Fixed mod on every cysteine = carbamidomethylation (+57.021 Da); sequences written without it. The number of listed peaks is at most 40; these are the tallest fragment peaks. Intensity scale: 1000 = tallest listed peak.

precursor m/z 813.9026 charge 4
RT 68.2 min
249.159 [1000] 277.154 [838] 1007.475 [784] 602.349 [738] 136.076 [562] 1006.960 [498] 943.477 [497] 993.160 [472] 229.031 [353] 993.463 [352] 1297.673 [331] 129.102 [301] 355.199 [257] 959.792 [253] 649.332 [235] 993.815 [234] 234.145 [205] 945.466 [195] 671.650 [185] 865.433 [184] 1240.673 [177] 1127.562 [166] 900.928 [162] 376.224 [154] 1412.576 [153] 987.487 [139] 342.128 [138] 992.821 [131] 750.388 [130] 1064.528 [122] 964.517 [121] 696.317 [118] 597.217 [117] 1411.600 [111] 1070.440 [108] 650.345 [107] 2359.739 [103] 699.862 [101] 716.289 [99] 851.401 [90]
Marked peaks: 234.145 -> y2 +SK, 602.349 -> y6, 943.477 -> y9 +PED, 1297.673 -> y12 +PEK, 649.332 -> y12(2+), 699.862 -> y13(2+) +T, 750.388 -> y14(2+) +T, 900.928 -> y17(2+) +EGD, 1006.960 -> y19(2+) +PD, 671.650 -> y19(3+), 959.792 -> y27(3+), 992.821 -> y28(3+) +V, 277.154 -> b2 +LY, 376.224 -> b3 +V, 1127.562 -> b10, 1240.673 -> b11 +I, 129.102 -> y1-18, 249.159 -> a2, 342.128 -> internal PDE, 355.199 -> internal PEK, 696.317 -> internal PEKPED, 136.076 -> imm Y
Candidates: {"LYVSSSFTNKIPDEGDTTPEKPEDPSALSK": "fairly high"}
Modifications: none
Elemental formula: C142H222N34O53
Explained intensity: 65%

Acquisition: Sample source (organism): Homo sapiens. Protease used: trypsin. For these measurements the instrument was Orbitrap Eclipse and fragmentation was done by HCD.